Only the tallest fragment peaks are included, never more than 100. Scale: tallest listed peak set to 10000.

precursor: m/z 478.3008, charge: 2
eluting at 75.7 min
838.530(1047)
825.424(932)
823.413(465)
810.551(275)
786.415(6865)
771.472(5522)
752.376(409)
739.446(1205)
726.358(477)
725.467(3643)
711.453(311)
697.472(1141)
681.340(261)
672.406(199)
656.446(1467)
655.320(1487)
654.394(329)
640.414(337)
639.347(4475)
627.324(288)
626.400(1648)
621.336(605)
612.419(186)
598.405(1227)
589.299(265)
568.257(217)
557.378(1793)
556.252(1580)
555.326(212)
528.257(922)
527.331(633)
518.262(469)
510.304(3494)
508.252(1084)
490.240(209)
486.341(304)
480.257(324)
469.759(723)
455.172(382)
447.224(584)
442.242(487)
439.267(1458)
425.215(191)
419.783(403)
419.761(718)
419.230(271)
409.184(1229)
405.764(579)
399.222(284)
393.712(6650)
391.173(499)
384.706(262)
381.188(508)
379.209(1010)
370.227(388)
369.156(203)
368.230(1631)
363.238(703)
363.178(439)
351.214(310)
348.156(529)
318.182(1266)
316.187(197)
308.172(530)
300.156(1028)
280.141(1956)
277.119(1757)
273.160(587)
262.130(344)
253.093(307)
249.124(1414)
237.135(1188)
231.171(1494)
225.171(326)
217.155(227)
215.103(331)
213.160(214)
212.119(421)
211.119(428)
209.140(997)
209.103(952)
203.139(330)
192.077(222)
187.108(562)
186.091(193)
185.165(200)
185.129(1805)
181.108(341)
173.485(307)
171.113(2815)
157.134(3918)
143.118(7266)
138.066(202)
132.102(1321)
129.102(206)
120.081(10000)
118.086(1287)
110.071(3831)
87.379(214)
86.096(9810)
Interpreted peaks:
m/z 118.086: y1 +V
m/z 217.155: y2 +V
m/z 486.341: y4 +RL
m/z 557.378: y5 +A
m/z 656.446: y6 +V
m/z 771.472: y7 +D
m/z 185.129: b2 +AL
m/z 300.156: b3 +D
m/z 399.222: b4 +V
m/z 739.446: b7 +ARL
m/z 370.227: b7^2
m/z 419.761: b8^2 +V
m/z 157.134: a2
m/z 711.453: a7
m/z 442.242: int. DVAR
m/z 86.096: L/I immonium
Interpretation: ALDVARLVV
Match confidence: near certain
PTMs: none; Backbone bonds with an ion: 6 of 8; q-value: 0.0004; From protein: Integrator complex subunit 1 (INTS1, Q8N201); Residues: 1086-1094; Organism: Homo sapiens; Neutral mass: 954.587 Da
Looks chimeric with: GLFEAAHVL [z=2] - y1 132.102, b2 171.113, y2 231.171, b3 318.182, y3 368.230, y4 439.267, b4 447.224, y5 510.304, b5 518.262, b6 589.299, y6 639.347, b7 726.358, y7 786.415, b8 825.424

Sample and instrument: Sampled organism(s): Homo sapiens. Conditions of this sample: run type: fraction series; strain: SK-N-MC expressing HLA-A*02:01; material: cells; health: Ewing sarcoma; treatment: interferon gamma; dose: 100 IU/mL; time: 24 h; extract: HLA class I peptides (bb7.2 immunoprecipitation); fraction: 7. The peptides were analyzed without enzymatic digestion. Fragmentation was carried out by HCD, with Orbitrap Fusion as the instrument.